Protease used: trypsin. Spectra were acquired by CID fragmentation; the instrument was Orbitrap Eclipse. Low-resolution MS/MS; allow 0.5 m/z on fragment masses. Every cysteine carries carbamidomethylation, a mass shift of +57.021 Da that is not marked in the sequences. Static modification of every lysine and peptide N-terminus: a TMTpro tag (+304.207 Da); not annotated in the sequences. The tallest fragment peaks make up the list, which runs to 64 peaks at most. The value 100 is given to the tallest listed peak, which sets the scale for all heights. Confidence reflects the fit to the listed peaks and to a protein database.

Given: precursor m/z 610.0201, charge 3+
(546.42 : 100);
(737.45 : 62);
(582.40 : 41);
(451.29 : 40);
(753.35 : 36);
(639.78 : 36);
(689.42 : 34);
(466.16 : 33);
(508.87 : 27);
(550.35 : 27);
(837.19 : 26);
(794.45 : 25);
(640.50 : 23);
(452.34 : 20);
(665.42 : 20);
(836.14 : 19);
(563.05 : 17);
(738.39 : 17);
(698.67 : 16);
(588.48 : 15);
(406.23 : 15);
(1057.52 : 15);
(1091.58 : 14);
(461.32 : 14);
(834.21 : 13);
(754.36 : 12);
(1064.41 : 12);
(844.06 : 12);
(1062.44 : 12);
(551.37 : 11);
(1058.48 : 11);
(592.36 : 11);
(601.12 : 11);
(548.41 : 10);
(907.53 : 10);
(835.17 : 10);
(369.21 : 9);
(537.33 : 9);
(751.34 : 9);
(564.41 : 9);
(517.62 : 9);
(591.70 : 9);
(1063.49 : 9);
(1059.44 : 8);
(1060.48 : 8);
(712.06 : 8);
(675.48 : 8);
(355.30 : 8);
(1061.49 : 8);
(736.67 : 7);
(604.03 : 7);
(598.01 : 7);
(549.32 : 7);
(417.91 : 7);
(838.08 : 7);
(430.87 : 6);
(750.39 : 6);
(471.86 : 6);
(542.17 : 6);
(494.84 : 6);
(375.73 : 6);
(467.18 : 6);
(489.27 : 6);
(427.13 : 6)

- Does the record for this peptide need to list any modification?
  Nope.

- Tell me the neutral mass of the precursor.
  M = (m/z − 1.00728) × 3 = 1827.038 Da.

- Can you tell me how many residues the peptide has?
  Residue count: 11.

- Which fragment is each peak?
  451.29 -> y1 +K; 550.35 -> y2 +V; 665.42 -> y3 +D; 794.45 -> y4 +E; 907.53 -> y5 +I; 1091.58 -> y7 +PS; 546.42 -> y7(2+); 712.06 -> y10(2+) +PPH; 406.23 -> b1 +T; 737.45 -> b4 +PPH; 369.21 -> b4(2+); 417.91 -> b5(2+) +P; 461.32 -> b6(2+) +S; 582.40 -> b8(2+) +IE; 639.78 -> b9(2+) +D; 689.42 -> b10(2+) +V; 508.87 -> b7-H2O(2+); 604.03 -> prec-H2O(3+); 551.37 -> y2+i; 738.39 -> b4+i

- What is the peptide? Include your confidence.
  #1 TPPHPSIEDVK | very strong

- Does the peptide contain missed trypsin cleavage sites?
  No, none.

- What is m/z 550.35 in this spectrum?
  m/z 550.35 is due to y2, that is, the last 2 residues (VK), charge 1+.